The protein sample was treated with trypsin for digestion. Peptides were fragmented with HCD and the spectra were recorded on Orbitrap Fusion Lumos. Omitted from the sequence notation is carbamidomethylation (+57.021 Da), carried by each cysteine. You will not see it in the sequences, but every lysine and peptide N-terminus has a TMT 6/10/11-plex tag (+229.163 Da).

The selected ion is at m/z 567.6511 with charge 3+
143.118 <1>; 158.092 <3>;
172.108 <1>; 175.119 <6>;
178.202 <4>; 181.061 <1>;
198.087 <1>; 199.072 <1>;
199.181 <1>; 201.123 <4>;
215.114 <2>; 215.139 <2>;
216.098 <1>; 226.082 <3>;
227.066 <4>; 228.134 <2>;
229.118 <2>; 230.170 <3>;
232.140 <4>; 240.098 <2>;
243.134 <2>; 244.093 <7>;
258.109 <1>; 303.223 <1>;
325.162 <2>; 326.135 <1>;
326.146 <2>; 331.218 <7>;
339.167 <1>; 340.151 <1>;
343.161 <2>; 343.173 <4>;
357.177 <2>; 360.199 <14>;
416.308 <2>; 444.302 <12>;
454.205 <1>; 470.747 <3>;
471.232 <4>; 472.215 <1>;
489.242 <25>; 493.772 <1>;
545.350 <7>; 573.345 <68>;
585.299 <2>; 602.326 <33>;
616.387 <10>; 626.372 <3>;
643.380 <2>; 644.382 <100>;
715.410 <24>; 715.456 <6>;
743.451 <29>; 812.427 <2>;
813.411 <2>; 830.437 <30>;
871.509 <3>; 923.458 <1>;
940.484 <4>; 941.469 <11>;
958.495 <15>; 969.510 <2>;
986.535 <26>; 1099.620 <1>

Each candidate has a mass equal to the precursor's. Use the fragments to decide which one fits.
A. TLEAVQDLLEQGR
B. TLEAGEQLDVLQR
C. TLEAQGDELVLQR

Answer: A
Match counts for b and y ions: 16 for A, 9 for B and 5 for C.

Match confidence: 0.99
What each peak is: {"y1": 175.119, "y2": 232.140, "y3": 360.199, "y4": 489.242, "y5": 602.326, "y6": 715.410, "y7": 830.437, "y8": 958.495, "b1": 331.218, "b2": 444.302, "b3": 573.345, "b4": 644.382, "b5": 743.451, "b6": 871.509, "b7": 986.535, "b8": 1099.620, "y1-NH3": 158.092, "y2-NH3": 215.114, "y3-NH3": 343.173, "y4-H2O": 471.232, "y4-NH3": 472.215, "y5-NH3": 585.299, "y7-H2O": 812.427, "y7-NH3": 813.411, "y8-H2O": 940.484, "y8-NH3": 941.469, "y8-H2O(2+)": 470.747, "b4-H2O": 626.372, "b7-NH3": 969.510, "a1": 303.223, "a2": 416.308, "a3": 545.350, "a4": 616.387, "a5": 715.456, "int. DL-CO": 201.123, "int. LE-CO": 215.139, "int. QD-CO": 216.098, "int. VQ": 228.134, "int. DL": 229.118, "int. EQ-H2O": 240.098, "int. LE": 243.134, "int. QD": 244.093, "int. EQ": 258.109, "int. VQD": 343.161, "int. QDL": 357.177, "tag ion": 230.170}